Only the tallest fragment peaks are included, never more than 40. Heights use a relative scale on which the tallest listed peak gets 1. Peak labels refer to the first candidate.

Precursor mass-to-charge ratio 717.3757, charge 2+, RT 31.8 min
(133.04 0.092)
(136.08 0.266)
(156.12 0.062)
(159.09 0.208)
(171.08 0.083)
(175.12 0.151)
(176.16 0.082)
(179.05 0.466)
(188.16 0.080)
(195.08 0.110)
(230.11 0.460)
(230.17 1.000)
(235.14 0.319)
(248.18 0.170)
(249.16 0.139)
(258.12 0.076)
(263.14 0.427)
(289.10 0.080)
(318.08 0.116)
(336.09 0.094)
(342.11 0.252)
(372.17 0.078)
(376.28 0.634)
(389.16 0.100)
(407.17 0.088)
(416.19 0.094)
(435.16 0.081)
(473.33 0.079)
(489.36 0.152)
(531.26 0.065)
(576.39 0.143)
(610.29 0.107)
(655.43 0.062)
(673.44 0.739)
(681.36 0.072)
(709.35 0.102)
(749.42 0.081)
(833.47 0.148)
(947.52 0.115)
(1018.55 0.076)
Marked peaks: tag ion 230.17, y4 673.44, y1 376.28, b2 230.11, imm W 159.09, y2 489.36, y5 833.47, y3 576.39, y6 947.52, b3 416.19, imm C(cam) 133.04, int WAN 372.17, y7 1018.55, y4-H2O 655.43
Proposed sequence: TQWANC[Carbamidomethyl]PSLK[TMT6plex]
Chance of being right: 0.99
Mods: carbamidomethylation on C6 and a TMT 6/10/11-plex tag on K10
Molecular formula: C60[13C]4H101N16[15N]O18S
Precursor error: +2.3 ppm
Intensity explained: 52%
Protein: Cathepsin B-like cysteine proteinase (R4JJT1)
Precursor neutral mass: 1432.737 Da
Stretches of unproven order: T1-Q2

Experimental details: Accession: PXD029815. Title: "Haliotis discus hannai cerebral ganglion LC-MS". The sample originates from Haliotis discus hannai. Conditions of this sample: run type: fraction series; material: cerebral ganglion; time of day: 00:00 (group D) and 12:00 (group L) mixed in TMT set. Digestion protease: trypsin. Instrument = LTQ FT; fragmentation = HCD.